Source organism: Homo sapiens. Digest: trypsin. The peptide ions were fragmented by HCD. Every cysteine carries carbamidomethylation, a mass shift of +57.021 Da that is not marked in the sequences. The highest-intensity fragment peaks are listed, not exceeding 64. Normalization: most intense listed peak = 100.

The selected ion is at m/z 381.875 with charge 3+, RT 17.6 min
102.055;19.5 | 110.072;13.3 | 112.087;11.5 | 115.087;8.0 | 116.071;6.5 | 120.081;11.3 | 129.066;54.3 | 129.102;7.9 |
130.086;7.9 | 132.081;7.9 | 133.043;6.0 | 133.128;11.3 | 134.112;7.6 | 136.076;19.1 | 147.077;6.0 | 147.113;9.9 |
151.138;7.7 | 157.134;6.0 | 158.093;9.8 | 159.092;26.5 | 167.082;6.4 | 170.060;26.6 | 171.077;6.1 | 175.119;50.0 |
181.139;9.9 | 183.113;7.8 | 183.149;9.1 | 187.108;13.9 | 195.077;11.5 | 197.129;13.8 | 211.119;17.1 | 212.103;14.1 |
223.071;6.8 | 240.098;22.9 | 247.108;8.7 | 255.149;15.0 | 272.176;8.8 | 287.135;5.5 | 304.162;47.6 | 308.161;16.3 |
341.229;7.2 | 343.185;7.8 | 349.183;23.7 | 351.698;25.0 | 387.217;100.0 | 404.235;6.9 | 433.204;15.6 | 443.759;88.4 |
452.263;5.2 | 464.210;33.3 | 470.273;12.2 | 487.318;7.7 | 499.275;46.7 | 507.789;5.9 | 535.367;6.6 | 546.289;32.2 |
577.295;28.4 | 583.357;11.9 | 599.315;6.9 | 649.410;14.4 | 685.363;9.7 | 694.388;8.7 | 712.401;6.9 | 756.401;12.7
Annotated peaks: 175.12: y1, 304.16: y2, 433.20: y3, 546.29: y4, 351.70: y5++, 387.22: y6++, 443.76: y7++, 507.79: y8++, 158.09: y1-NH3, 287.14: y2-NH3, 685.36: y5-NH3, 343.19: y5-NH3++, 756.40: y6-NH3, 499.28: y8-NH3++, 240.10: b2-H2O, 694.39: b6-NH3, 102.06: a1, 341.23: int. LAR, 470.27: int. ARLE, 112.09: imm R-NH3
Proposed peptide: EQLARLEER
Assignment confidence: 99%
Formula: C47H82N16O17
Matched intensity: 49%
Source protein: MICOS complex subunit MIC19 (CHCHD3, Q9NX63)
Position in protein: 143-151
Protein's organism: Homo sapiens
Measured neutral mass: 1142.603 Da